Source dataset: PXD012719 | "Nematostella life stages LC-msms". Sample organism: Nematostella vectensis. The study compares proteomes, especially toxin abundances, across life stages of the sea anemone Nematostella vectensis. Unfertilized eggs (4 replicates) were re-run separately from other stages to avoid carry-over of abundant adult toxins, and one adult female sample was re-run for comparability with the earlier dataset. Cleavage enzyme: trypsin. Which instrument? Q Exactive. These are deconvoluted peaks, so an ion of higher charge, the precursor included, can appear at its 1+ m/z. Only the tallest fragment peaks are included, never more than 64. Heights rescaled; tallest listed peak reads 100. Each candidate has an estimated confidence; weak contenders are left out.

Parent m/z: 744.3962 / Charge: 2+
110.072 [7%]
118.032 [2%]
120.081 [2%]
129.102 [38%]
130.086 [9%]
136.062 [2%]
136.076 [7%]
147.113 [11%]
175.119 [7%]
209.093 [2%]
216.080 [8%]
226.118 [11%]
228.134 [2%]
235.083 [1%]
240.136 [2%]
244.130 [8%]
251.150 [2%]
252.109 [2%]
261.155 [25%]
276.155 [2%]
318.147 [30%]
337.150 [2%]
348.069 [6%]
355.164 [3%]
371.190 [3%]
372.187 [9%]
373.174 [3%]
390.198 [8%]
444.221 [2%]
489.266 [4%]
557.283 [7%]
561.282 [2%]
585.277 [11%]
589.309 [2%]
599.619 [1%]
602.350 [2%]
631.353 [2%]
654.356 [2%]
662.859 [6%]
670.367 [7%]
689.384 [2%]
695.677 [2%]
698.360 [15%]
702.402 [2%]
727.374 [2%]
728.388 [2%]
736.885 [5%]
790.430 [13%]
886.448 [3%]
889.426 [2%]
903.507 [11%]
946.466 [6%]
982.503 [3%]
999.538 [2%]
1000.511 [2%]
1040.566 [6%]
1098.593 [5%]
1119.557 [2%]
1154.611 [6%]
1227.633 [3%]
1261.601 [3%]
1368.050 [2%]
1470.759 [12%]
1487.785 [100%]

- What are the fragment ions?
  147.113 y1+, 261.155 y2+, 390.198 y3+, 489.266 y4+, 602.350 y5+, 689.384 y6+, 790.430 y7+, 903.507 y8+, 1040.566 y9+, 1154.611 y10+, 662.859 y12++, 585.277 b5+, 698.360 b6+, 886.448 b8+, 1098.593 b10+, 1227.633 b11+, 129.102 y1-H2O+, 130.086 y1-NH3+, 244.130 y2-NH3+, 372.187 y3-H2O+, 373.174 y3-NH3+, 654.356 y12-NH3++, 982.503 b9-NH3+, 557.283 a5+, 670.367 a6+, 1487.785 precursor+, 110.072 imm H, 136.076 imm Y

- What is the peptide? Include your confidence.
  YGINHITSLVENK
Posterior probability: 99%

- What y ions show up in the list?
  y1, y2, y3, y4, y5, y6, y7, y8, y9, y10 and y12.